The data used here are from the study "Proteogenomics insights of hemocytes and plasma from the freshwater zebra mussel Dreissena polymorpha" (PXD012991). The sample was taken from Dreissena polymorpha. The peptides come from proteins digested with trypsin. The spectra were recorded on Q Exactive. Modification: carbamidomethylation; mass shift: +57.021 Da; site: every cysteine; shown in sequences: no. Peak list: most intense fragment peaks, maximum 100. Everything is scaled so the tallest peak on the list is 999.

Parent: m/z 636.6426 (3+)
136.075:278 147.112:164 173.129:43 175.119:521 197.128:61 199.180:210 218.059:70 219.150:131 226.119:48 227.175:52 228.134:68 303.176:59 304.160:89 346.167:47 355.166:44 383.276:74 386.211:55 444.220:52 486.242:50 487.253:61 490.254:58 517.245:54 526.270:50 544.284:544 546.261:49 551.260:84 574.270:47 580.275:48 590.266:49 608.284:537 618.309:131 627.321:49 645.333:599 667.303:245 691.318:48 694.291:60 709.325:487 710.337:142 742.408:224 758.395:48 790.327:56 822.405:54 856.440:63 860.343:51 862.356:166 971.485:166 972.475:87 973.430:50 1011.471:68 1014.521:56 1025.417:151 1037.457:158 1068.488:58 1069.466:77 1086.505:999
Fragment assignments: {"y1": 175.119, "a2": 199.180, "b2": 227.175, "y2": 303.176, "y6-H2O++": 346.167, "y6++": 355.166, "b3": 383.276, "y3-CH4SO": 386.211, "b8++": 486.242, "y5-CH4SO": 544.284, "y4": 551.260, "y5-H2O": 590.266, "y5": 608.284, "y6-CH4SO": 645.333, "y6-H2O": 691.318, "y6": 709.325, "b6": 742.408, "y7": 822.405, "b7": 856.440, "b8": 971.485, "b9-H2O": 1068.488, "b9-NH3": 1069.466, "b9": 1086.505}
Likeliest peptide: IIRETENDDLTGTM(+15.99)QR
Match confidence: 99%
Modifications: oxidation on M14; Intensity explained: 64%; Species: Dreissena polymorpha; Observed mass: 1906.906 Da